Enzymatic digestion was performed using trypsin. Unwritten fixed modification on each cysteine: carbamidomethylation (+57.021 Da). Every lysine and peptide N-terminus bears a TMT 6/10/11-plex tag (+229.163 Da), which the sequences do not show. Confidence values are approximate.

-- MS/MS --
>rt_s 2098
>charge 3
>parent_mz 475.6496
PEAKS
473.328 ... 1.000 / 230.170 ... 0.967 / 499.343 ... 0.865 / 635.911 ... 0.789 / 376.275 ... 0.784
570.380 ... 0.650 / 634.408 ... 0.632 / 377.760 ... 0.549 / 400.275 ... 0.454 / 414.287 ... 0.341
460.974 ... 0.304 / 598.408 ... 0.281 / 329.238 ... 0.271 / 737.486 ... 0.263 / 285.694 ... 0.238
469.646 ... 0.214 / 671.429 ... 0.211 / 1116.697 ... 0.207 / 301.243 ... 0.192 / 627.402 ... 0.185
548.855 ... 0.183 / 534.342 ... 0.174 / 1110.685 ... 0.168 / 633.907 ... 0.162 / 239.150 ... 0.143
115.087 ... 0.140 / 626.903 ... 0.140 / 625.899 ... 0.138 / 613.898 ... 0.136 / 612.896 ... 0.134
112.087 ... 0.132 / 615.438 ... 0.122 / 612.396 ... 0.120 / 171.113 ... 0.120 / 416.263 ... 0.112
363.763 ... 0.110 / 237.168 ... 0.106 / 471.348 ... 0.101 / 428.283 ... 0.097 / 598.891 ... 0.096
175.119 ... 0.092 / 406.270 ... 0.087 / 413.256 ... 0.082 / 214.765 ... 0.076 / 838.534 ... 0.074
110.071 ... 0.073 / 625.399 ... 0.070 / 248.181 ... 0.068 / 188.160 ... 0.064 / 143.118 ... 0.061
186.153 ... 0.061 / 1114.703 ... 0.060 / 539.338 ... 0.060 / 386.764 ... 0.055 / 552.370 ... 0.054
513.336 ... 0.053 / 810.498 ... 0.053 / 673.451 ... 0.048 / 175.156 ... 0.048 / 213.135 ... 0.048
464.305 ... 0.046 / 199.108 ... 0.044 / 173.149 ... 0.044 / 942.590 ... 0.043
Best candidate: VAVVRTPPK
Conf.: 0.99
Other candidates: none in contention
PTMs: only the fixed ones | Formula: C60[13C]8H119N15[15N]2O15 | Error: -0.8 ppm | Bonds covered: 8 of 8 | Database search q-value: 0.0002 | Order not shown by the fragments: none
Labelled peaks: 473.328 (y2); 230.170 (tag ion); 499.343 (b3); 376.275 (y1); 570.380 (y3); 377.760 (b5(2+)); 400.275 (b2); 598.408 (b4); 329.238 (b1); 737.486 (b5-17); 285.694 (y3(2+)); 469.646 (parent-18(3+)); 671.429 (y4); 301.243 (a1); 548.855 (y8(2+)); 112.087 (immonium R-17); 171.113 (internal AV); 237.168 (y2(2+)); 471.348 (a3); 428.283 (b6(2+)); 838.534 (b6-17); 143.118 (internal AV-28); 552.370 (y3-18); 513.336 (y7(2+)); 810.498 (y5-17); 199.108 (internal TP)